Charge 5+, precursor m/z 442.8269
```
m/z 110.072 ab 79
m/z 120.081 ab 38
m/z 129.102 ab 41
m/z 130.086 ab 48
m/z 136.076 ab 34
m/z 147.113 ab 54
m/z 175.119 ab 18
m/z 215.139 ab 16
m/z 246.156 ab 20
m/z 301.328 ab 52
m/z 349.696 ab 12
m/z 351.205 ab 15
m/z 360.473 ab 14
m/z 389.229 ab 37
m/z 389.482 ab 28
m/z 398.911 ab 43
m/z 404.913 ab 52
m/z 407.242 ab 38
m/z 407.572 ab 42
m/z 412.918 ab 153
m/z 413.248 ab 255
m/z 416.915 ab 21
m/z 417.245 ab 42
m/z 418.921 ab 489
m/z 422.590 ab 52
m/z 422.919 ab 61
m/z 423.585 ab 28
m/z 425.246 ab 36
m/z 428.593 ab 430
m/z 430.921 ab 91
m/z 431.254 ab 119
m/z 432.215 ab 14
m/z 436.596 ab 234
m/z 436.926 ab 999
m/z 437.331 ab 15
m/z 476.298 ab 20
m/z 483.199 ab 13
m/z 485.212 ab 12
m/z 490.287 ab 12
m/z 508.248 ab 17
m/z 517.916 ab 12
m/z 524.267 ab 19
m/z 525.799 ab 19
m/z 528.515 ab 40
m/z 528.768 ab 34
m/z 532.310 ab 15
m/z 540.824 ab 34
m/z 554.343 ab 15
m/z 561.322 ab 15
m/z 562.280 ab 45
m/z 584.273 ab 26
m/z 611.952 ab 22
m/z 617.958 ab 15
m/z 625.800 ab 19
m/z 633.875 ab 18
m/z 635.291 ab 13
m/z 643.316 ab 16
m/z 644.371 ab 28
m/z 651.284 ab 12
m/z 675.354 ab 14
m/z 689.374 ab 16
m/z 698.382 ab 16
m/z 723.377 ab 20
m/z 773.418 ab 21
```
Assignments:
m/z 110.072: Imm-H
m/z 120.081: Imm-F
m/z 129.102: y1-H2O
m/z 130.086: y1-NH3
m/z 136.076: Imm-Y
m/z 147.113: y1
m/z 349.696: y6(2+)
m/z 351.205: b6(2+)
m/z 490.287: y4
m/z 554.343: b5
m/z 561.322: y5
m/z 643.316: y11(2+)
m/z 698.382: y6
Rank 1: VARLNFSHGTHEYHAETIK
ID confidence: fairly confident, 90%
Alternative assignments: none close
Chemical formula: C98H148N30O29 | Explained intensity: 9% | Bond coverage: 7 of 18 | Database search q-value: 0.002 | Organism: Mus musculus | Precursor neutral mass: 2209.098 Da | Stretches of unproven order: V1-N5, S7-H8, G9-Y13, E16-I18

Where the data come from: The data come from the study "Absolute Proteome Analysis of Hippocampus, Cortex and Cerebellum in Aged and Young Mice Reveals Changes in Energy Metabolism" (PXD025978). This one is from Mus musculus. Cleaved with trypsin. Recorded with HCD fragmentation (instrument: Q Exactive HF).